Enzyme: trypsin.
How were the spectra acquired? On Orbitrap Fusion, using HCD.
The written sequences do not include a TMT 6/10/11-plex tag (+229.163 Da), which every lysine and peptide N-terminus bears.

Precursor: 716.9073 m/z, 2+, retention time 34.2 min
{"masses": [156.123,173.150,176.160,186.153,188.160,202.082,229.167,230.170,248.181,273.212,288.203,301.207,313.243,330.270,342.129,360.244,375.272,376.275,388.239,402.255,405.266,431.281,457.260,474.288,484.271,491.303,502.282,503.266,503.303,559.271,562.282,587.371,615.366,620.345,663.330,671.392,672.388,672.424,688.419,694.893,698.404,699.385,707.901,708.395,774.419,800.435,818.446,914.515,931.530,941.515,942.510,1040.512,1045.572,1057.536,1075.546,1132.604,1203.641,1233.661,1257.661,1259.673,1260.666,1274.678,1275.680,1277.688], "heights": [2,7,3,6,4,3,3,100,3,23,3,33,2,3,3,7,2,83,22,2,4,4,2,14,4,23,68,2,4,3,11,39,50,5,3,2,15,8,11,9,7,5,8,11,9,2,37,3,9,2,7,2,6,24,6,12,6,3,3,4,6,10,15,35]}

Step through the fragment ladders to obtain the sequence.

Since the precursor at m/z 716.9073 has charge 2+, its neutral mass is 1431.800 Da.

y fragments, read from the C-terminus, starting with one water and one proton (19.018):
y1 376.275: +357.257 = K(+229.16)
y2 491.303: +115.028 = D
y3 620.345: +129.042 = E
y5 818.446: +198.101 = perhaps P + T (order unknown)
y6 931.530: +113.084 = L/I
y7 1045.572: +114.042 = N
y8 1132.604: +87.032 = S
The last y ion falls 300.20 short of MH+, which corresponds to A with the terminal +229.16

b series | from N-terminus | start H+ (1.007):
b1 301.207: +300.200 = A with the terminal +229.16
b2 388.239: +87.032 = S
b3 502.282: +114.043 = N
b4 615.366: +113.084 = L/I
b ion 942.510: +327.144 = a stretch of undetermined residues
b ion 1057.536: +115.026 = D
Gap from the last b ion to MH+ - H2O: 357.26 = K(+229.16)

From these steps alone: ASNL{198.101}EDK. Each L may be isoleucine.

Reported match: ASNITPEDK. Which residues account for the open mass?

Gap 198.101 -> TP (198.100)
Calculated mass 1431.798 Da; observed 1431.800 Da.

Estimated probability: 0.99
Fragment ions: 202.082 -> internal-SN, 230.170 -> intact tag, 273.212 -> a(1), 301.207 -> b(1), 342.129 -> internal-PED, 360.244 -> a(2), 376.275 -> y(1), 388.239 -> b(2), 457.260 -> y(6)-H2O²⁺, 474.288 -> a(3), 484.271 -> b(3)-H2O, 491.303 -> y(2), 502.282 -> b(3), 587.371 -> a(4), 615.366 -> b(4), 620.345 -> y(3), 698.404 -> b(5)-H2O, 699.385 -> b(5)-NH3, 707.901 -> p-H2O²⁺, 708.395 -> p-NH3²⁺, 800.435 -> y(5)-H2O, 818.446 -> y(5), 914.515 -> a(7), 931.530 -> y(6), 942.510 -> b(7), 1040.512 -> b(8)-NH3, 1045.572 -> y(7), 1057.536 -> b(8), 1132.604 -> y(8)